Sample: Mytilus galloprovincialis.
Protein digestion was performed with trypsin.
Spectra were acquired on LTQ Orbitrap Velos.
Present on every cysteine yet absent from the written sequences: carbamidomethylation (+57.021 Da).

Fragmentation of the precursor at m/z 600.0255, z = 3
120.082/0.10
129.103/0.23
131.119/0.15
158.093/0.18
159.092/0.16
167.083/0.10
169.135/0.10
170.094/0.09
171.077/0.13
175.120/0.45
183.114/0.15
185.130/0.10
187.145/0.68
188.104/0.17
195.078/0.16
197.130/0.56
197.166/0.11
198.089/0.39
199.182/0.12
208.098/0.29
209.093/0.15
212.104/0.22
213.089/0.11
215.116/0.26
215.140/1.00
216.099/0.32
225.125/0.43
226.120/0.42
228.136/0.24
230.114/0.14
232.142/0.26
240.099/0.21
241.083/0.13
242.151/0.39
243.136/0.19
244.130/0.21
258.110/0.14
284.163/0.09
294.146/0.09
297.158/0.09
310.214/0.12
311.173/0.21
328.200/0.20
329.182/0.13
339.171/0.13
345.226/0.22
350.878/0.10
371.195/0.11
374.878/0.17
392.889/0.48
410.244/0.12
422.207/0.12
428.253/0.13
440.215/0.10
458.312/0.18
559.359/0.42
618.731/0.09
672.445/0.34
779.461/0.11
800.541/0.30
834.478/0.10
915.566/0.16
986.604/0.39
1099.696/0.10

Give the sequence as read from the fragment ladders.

Taking the precursor at m/z 600.0255 with its charge of 3+, we get a neutral mass of 1797.055 Da.

y ladder as read from the C-terminus, with water plus a proton (19.018) as the base:
y1 175.120: +156.102 = R
y2 232.142: +57.022 = G
y3 345.226: +113.084 = L/I
y4 458.312: +113.086 = L/I
y5 559.359: +101.047 = T
y6 672.445: +113.086 = L/I
y7 800.541: +128.096 = K
y8 915.566: +115.025 = D
y9 986.604: +71.038 = A
y10 1099.696: +113.092 = L/I
From: last y ion; to: whole peptide (MH+); difference: 698.37 = a gap of unknown composition

Starting from a proton (1.007), the b series reads from the N-terminus:
b2 242.151: +241.144 = perhaps L/I + Q (order unknown)
b3 371.195: +129.044 = E

Joining the ladders at b 371.195 and y 1099.696: 328.18 = a gap of unknown composition

Together the steps give (241.144 Da)E(328.18 Da)LADKLTLLGR, with each open stretch written as its mass. L = Leu or Ile.

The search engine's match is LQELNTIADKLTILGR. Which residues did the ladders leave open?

241.144 Da is LQ, whose residues add up to 241.143.
328.18 Da is LNT, whose residues add up to 328.175.
Calculated mass 1797.036 Da; observed 1797.055 Da.

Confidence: high, 99%
Peaks accounted for: 175.120 (y1), 225.125 (b2-17), 559.359 (y5), 986.604 (y9), 242.151 (b2), 672.445 (y6), 800.541 (y7), 232.142 (y2), 215.116 (y2-17), 345.226 (y3), 311.173 (int(LNT-18)), 328.200 (y3-17), 458.312 (y4), 158.093 (y1-17), 915.566 (y8), 428.253 (int(IADK)), 329.182 (int(LNT)), 371.195 (b3), 1099.696 (y10), 834.478 (y15-17^2)